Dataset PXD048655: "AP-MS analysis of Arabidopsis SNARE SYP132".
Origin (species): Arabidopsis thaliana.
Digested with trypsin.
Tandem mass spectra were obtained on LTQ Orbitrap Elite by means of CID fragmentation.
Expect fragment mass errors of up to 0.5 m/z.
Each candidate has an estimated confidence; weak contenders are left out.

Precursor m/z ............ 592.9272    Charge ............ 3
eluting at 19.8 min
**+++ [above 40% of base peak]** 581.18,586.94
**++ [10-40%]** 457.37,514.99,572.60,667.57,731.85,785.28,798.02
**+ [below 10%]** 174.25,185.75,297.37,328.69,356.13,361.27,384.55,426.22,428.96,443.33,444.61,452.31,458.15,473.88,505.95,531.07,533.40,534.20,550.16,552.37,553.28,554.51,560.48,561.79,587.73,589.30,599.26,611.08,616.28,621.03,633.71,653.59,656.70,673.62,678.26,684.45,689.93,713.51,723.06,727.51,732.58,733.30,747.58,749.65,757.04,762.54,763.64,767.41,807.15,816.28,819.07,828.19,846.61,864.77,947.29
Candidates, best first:
1. EGKEW[+3.9949]DDGAEHDGVTK - 90%
Modified residues: oxidation to kynurenine on W5
Chemical formula: C73H109N21O31
Mass error: -0.0 ppm
Explained intensity: 47%
Cleavages seen: 7 of 15
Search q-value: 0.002
Residues the ladder does not order: G2-E4, A9-E10, H11-K16
Annotated peaks: 656.70 -> y6 | 428.96 -> y8++ +AE | 457.37 -> y9++ +G | 514.99 -> y10++ +D | 572.60 -> y11++ +D | 667.57 -> y12++ +W[+3.9949] | 550.16 -> y15+++ +GKE | 444.61 -> b4 | 749.65 -> b6 +W[+3.9949]D | 864.77 -> b7 +D | 846.61 -> b7-H2O | 586.94 -> prec-H2O+++